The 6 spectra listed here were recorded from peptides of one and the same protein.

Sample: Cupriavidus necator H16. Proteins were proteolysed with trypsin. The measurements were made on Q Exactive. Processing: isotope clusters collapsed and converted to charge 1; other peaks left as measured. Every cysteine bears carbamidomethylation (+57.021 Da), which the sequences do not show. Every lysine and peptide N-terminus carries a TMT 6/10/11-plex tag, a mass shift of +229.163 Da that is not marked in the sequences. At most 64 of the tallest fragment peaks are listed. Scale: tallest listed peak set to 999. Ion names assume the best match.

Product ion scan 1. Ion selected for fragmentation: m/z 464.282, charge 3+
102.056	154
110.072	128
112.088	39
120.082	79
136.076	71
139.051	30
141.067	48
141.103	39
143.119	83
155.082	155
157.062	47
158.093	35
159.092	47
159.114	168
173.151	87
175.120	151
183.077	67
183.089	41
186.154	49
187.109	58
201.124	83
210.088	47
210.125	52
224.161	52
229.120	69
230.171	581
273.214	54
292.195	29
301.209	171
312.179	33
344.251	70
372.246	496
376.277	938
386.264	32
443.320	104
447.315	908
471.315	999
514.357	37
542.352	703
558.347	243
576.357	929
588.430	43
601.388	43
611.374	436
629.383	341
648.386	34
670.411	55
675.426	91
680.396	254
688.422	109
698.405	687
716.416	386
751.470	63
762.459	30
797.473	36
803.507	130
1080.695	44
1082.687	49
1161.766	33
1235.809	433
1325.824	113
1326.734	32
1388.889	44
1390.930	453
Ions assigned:
- y1, 376.277
- y2, 447.315
- y2^2, 224.161
- y3, 576.357
- y4, 675.426
- y5, 762.459
- b1, 301.209
- b2, 372.246
- b3, 471.315
- b4, 542.352
- b5, 629.383
- b6, 716.416
- y3-18, 558.347
- b5-18, 611.374
- b6-18, 698.405
- b7-18, 797.473
- a1, 273.214
- a2, 344.251
- a3, 443.320
- a4, 514.357
- a5, 601.388
- a6, 688.422
- SV-28 internal, 159.114
- SV internal, 187.109
- VE-28 internal, 201.124
- VE internal, 229.120
- immonium E, 102.056
- intact tag, 230.171
Candidate sequences:
1) AAVASSVEAK - confident

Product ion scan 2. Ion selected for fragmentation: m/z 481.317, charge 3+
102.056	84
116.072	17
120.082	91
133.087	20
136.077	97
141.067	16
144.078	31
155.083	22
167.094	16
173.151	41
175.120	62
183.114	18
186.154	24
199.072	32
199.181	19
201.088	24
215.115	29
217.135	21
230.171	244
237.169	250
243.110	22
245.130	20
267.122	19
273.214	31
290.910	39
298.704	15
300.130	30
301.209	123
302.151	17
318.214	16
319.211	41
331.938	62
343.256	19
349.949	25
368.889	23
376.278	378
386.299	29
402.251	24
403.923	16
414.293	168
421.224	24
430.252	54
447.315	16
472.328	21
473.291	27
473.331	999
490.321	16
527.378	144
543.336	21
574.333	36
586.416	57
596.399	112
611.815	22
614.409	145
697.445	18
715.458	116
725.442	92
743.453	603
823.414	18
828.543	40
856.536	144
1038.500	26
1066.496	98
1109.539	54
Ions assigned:
- y1, 376.278
- y2, 473.331
- y2^2, 237.169
- y3, 586.416
- y5, 828.543
- b1, 301.209
- b2, 414.293
- b3, 527.378
- b4, 614.409
- b5, 743.453
- b6, 856.536
- b4-18, 596.399
- b5-18, 725.442
- a1, 273.214
- a2, 386.299
- a5, 715.458
- immonium E, 102.056
- intact tag, 230.171
Candidate sequences:
1) AILSEILPK - confident

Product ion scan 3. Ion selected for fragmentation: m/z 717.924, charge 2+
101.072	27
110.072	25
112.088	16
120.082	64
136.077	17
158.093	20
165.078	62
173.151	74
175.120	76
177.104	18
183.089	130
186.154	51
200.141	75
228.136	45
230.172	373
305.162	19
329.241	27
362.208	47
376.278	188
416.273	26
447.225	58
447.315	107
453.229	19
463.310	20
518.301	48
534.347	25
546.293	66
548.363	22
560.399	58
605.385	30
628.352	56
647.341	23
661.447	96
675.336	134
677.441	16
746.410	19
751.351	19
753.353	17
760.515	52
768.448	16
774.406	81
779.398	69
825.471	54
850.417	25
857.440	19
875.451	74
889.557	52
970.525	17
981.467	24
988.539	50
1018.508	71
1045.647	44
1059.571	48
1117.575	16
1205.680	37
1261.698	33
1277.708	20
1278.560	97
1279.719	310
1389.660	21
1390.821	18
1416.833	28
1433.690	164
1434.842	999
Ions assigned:
- y1, 376.278
- y2, 447.315
- y3, 560.399
- y4, 661.447
- y5, 760.515
- y6, 889.557
- y8, 1045.647
- b2, 447.225
- b3, 546.293
- b4, 675.336
- b5, 774.406
- b6, 875.451
- b7, 988.539
- b8, 1059.571
- b6-18, 857.440
- b7-18, 970.525
- a1, 362.208
- a3, 518.301
- a4, 647.341
- a5, 746.410
- p, 1434.842
- intact tag, 230.172
Candidate sequences:
1) CGVEVTLAK - confident

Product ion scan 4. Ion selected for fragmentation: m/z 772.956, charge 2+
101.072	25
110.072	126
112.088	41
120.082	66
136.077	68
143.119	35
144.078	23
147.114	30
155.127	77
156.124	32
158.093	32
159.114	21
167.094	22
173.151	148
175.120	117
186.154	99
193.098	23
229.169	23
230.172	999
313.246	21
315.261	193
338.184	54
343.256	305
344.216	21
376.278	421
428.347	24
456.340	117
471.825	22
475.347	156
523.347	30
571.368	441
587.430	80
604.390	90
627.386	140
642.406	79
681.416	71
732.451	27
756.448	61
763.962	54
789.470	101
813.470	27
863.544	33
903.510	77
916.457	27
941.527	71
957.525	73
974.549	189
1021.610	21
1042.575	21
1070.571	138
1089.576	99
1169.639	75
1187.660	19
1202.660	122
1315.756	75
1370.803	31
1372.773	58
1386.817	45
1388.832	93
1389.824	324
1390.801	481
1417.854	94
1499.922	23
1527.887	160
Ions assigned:
- y1, 376.278
- y2, 475.347
- y3, 604.390
- y4, 732.451
- y5, 789.470
- y6, 903.510
- y7, 974.549
- y8, 1089.576
- y9, 1202.660
- b1, 343.256
- b2, 456.340
- b3, 571.368
- b4, 642.406
- b5, 756.448
- b6, 813.470
- b7, 941.527
- b8, 1070.571
- b9, 1169.639
- y7-17, 957.525
- a1, 315.261
- a2, 428.347
- a8, 1042.575
- immonium Q, 101.072
- intact tag, 230.172
Candidate sequences:
1) LLDANGQEVK - confident

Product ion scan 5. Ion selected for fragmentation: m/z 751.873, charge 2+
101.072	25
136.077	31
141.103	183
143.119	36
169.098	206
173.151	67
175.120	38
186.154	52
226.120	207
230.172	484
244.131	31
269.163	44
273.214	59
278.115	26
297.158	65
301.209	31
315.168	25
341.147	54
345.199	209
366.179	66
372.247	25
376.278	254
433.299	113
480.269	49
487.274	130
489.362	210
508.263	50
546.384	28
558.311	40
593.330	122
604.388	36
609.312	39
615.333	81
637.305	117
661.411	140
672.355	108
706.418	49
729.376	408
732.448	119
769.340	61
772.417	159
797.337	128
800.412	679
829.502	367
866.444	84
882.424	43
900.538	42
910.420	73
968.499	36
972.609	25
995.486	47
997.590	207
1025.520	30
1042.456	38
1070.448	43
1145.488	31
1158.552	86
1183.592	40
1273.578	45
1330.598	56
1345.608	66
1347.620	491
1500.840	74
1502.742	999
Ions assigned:
- y1, 376.278
- y2, 433.299
- y3, 593.330
- y4, 706.418
- y5, 866.444
- y6, 995.486
- y7, 1158.552
- b1, 345.199
- b2, 508.263
- b3, 637.305
- b4, 797.337
- b5, 910.420
- b6, 1070.448
- a2, 480.269
- a3, 609.312
- a4, 769.340
- a5, 882.424
- a6, 1042.456
- p, 1502.742
- immonium Y, 136.077
- intact tag, 230.172
Candidate sequences:
1) DYECLCGK - confident

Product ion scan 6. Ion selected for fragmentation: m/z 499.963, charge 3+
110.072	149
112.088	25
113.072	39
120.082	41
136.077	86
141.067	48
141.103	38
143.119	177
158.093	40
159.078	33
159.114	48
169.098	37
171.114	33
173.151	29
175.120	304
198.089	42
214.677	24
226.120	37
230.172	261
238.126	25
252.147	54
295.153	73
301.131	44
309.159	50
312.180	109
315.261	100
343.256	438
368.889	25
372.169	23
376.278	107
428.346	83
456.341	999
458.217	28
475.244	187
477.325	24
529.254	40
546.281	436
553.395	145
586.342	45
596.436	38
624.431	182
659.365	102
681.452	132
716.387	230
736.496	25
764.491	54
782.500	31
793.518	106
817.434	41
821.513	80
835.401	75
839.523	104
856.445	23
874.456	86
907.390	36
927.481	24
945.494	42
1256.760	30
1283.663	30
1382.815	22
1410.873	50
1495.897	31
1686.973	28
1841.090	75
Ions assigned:
- y1, 175.120
- y2, 312.180
- y3, 475.244
- y3^2, 238.126
- y4, 546.281
- y5, 659.365
- y6, 716.387
- y7, 817.434
- y8, 874.456
- y9, 945.494
- b1, 343.256
- b2, 456.341
- b3, 553.395
- b4, 624.431
- b5, 681.452
- b6, 782.500
- b7, 839.523
- y1-17, 158.093
- y2-17, 295.153
- y3-17, 458.217
- y4-17, 529.254
- y8-18, 856.445
- y9-18, 927.481
- b6-18, 764.491
- b7-18, 821.513
- a1, 315.261
- a2, 428.346
- a4, 596.436
- GT-18 internal, 141.067
- PA-28 internal, 141.103
- GL-28 internal, 143.119
- GT internal, 159.078
- PA internal, 169.098
- GL internal, 171.114
- PAG internal, 226.120
- YH internal, 301.131
- AYH internal, 372.169
- immonium H, 110.072
- immonium R-17, 112.088
- immonium Y, 136.077
- intact tag, 230.172
Candidate sequences:
1) LIPAGTGLAYHR - confident

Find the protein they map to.
DNA-directed RNA polymerase subunit beta' (rpoC, Q0K607).

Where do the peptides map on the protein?
DYECLCGK (67-74), CGVEVTLAK (88-96), AILSEILPK (583-591), AAVASSVEAK (950-959), LLDANGQEVK (1087-1096), LIPAGTGLAYHR (1362-1373).

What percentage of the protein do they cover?
The protein has 1415 residues and they cover 58 of them (4%).